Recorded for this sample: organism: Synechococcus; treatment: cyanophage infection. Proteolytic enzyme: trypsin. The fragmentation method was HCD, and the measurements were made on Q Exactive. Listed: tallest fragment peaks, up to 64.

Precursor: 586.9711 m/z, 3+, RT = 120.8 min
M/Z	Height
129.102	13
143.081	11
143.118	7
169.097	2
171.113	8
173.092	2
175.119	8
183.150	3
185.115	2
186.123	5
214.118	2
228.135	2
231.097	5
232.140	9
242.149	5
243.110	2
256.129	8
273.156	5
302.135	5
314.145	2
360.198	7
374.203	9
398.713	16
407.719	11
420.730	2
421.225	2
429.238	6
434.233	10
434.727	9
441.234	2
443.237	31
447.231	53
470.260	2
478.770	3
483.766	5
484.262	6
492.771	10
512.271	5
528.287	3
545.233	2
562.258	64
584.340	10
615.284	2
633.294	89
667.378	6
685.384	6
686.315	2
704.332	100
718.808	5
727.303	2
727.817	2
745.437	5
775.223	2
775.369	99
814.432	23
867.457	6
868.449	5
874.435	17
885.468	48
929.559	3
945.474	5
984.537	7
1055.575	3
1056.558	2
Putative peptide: [Carbamidomethyl]-SKTPLTEAVAAADSQGR
Certainty: 35%
Runners-up: SK[Carbamidomethyl]TPLTEAVAAADSQGR (30%)
Same sequence; the site is what is uncertain.
Precursor neutral mass: 1757.891 Da
Peak assignments (first sequence): internal AA at 143.08, internal AV-CO at 143.12, internal AV at 171.11, y1+ at 175.12, internal AAA at 214.12, internal TE at 231.10, y2+ at 232.14, internal AVA at 242.15, b2-NH3+ at 256.13, b2+ at 273.16, internal TEA at 302.14, y3+ at 360.20, b3+ at 374.20, b7-H2O++ at 398.71, b7++ at 407.72, b8-H2O++ at 434.23, b8-NH3++ at 434.73, internal PLTE at 441.23, b8++ at 443.24, y4+ at 447.23, b9-H2O++ at 483.77, b9-NH3++ at 484.26, b9++ at 492.77, internal PLTEA at 512.27, b10++ at 528.29, y5-NH3+ at 545.23, y5+ at 562.26, b5+ at 584.34, y6-H2O+ at 615.28, y6+ at 633.29, b6-H2O+ at 667.38, b6+ at 685.38, y7-H2O+ at 686.32, y7+ at 704.33, y8+ at 775.37, b7+ at 814.43, b8-H2O+ at 867.46, b8-NH3+ at 868.45, y9+ at 874.44, b8+ at 885.47, y10+ at 945.47, b9+ at 984.54, b10+ at 1055.58